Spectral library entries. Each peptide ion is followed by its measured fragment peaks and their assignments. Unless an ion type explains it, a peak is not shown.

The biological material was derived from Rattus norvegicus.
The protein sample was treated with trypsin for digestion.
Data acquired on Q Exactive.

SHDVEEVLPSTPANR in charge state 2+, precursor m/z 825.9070
(175.1178 279) = y1+
(197.1026 105) = a2+
(225.0989 671) = b2+
(253.0914 81) = HD internal
(322.1111 94) = b3-H2O+
(340.1257 626) = b3+
(411.1981 85) = a4+
(439.1933 273) = b4+
(457.2498 175) = y4+
(568.2280 194) = b5+
(697.2729 343) = b6+
(725.3477 63) = y7-NH3+
(742.3746 1000) = y7+
(768.3505 75) = a7+
(778.3401 78) = b7-H2O+
(796.3463 369) = b7+
(855.4774 388) = y8+
(909.4358 158) = b8+
(954.5264 231) = y9+
(1083.5725 225) = y10+
(1212.6031 293) = y11+
(1311.7137 178) = y12+
(1426.6985 258) = y13+
Estimated confidence: 99%

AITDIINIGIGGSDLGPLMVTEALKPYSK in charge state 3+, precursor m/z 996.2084
(157.1328 389) = a2+
(185.1285 362) = b2+
(228.1351 237) = IN internal
(234.1457 164) = y2+
(330.1635 267) = ITD internal
(401.2049 759) = b4+
(486.2909 246) = a5+
(494.2613 1000) = y4+
(514.2827 477) = b5+
(622.3575 255) = y5+
(741.4175 169) = b7+
(806.4678 131) = y7+
(854.4867 149) = b8+
(982.0242 128) = y19++
(1036.5725 266) = y9+
(1067.0565 203) = y21++
(1135.6313 159) = y10+
(1476.8083 226) = y13+
(1533.8186 259) = y14+
Estimated confidence: 99%

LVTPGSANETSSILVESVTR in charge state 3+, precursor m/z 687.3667
(173.1286 120) = VT-CO internal
(175.1186 236) = y1+
(185.1651 676) = a2+
(201.1221 204) = VT internal
(213.1593 573) = b2+
(229.1198 64) = VE internal
(259.1382 95) = y2-NH3+
(276.1645 103) = y2+
(314.2051 295) = b3+
(375.2310 118) = y3+
(462.2655 535) = y4+
(556.2320 126) = PGSANE internal
(591.3110 786) = y5+
(690.3792 1000) = y6+
(803.4576 873) = y7+
(869.4492 94) = b9+
(916.5429 150) = y8+
(1003.5682 131) = y9+
(1126.5529 126) = b12-H2O+
(1144.5515 63) = b12+
Estimated confidence: 99%

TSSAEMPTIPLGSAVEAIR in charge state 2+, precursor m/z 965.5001
(159.0756 52) = SA internal
(175.1181 83) = y1+
(181.0973 74) = PT-H2O internal
(199.1077 56) = PT internal
(201.0871 51) = AE internal
(258.1081 81) = b3-H2O+
(288.1193 105) = SAE internal
(294.1799 64) = PTI-H2O internal
(312.1902 32) = PTI internal
(329.1470 102) = b4-H2O+
(347.1549 52) = b4+
(359.2381 67) = y3+
(375.1483 44) = SSAE internal
(448.2040 32) = a5+
(458.1893 133) = b5-H2O+
(476.1964 159) = b5+
(589.2255 91) = b6-H2O+
(607.2440 81) = b6+
(802.4430 65) = y8+
(1012.5872 1000) = y10+
(1125.6492 58) = y11+
(1226.7056 55) = y12+
(1323.7432 871) = y13+
(1454.7756 94) = y14+
Estimated confidence: 99%